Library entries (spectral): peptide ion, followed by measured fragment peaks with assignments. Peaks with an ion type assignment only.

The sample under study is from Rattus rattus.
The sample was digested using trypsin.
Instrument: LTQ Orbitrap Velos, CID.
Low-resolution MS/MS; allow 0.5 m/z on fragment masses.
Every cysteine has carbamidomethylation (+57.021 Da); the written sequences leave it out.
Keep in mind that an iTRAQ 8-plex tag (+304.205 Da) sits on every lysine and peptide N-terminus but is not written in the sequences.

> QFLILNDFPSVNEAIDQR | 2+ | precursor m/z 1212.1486
BEGIN PEAKS
433.3 24.8% <b1>
552.4 11.0% <a2>
580.4 29.2% <b2>
581.4 7.6% <b2 M+1>
602.4 10.2% <y5>
665.6 14.0% <a3>
693.5 46.5% <b3>
694.6 9.8% <b3 M+1>
778.7 7.0% <a4>
806.6 48.2% <b4>
807.6 16.0% <b4 M+1>
845.5 8.8% <y7>
919.7 21.2% <b5>
920.8 10.4% <b5 M+1>
1031.6 7.8% <y9>
1033.7 19.5% <b6>
1034.7 7.3% <b6 M+1>
1128.6 64.8% <y10>
1129.6 30.1% <y10 M+1>
1148.7 80.1% <b7>
1149.7 42.2% <b7 M+1>
1257.7 7.1% <y11-18>
1275.7 100.0% <y11>
1276.6 56.7% <y11 M+1>
1295.7 31.5% <b8>
1296.7 17.2% <b8 M+1>
1390.7 19.0% <y12>
1391.7 11.2% <y12 M+1>
1487.8 7.3% <y13-17>
1504.7 31.8% <y13>
1505.7 29.8% <y13 M+1>
1617.8 43.5% <y14>
1618.8 41.7% <y14 M+1>
1730.9 21.0% <y15>
1731.9 24.3% <y15 M+1>
1844.1 10.5% <y16>
1845.1 14.2% <y16 M+1>
END PEAKS
Estimated probability: 0.99

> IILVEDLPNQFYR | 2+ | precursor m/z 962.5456
BEGIN PEAKS
390.4 9.3% <a1>
418.4 50.4% <b1>
419.4 5.4% <b1 M+1>
531.4 32.8% <b2>
532.4 5.0% <b2 M+1>
616.5 4.0% <a3>
644.5 32.9% <b3>
645.5 5.8% <b3 M+1>
743.6 21.7% <b4>
744.6 5.1% <b4 M+1>
824.5 45.1% <y6>
825.6 14.9% <y6 M+1>
872.7 10.8% <b5>
873.7 4.0% <b5 M+1>
919.6 5.9% <y7-18>
920.6 6.7% <y7-17>
937.6 100.0% <y7>
938.6 38.2% <y7 M+1>
987.7 51.9% <b6>
988.7 25.2% <b6 M+1>
1052.6 22.5% <y8>
1053.6 9.4% <y8 M+1>
1100.7 18.0% <b7>
1101.7 8.2% <b7 M+1>
1181.6 32.3% <y9>
1182.6 18.6% <y9 M+1>
1280.7 33.7% <y10>
1281.6 21.7% <y10 M+1>
1393.7 35.2% <y11>
1394.7 26.4% <y11 M+1>
1506.8 56.6% <y12>
1507.8 41.9% <y12 M+1>
END PEAKS
Estimated probability: 0.99

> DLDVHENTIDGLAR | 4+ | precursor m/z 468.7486
BEGIN PEAKS
246.4 2.8% <y2>
266.4 2.9% <y5^2>
416.4 4.6% <y4>
417.4 1.5% <y4 M+1>
420.4 2.5% <b1>
513.3 3.5% <y5-18>
514.3 1.3% <y5-18 M+1>
531.3 59.5% <y5>
532.3 14.8% <y5 M+1>
605.9 18.5% <b8-18^2>
614.9 100.0% <b8^2>
757.4 2.8% <b11^2>
END PEAKS
Estimated probability: 0.99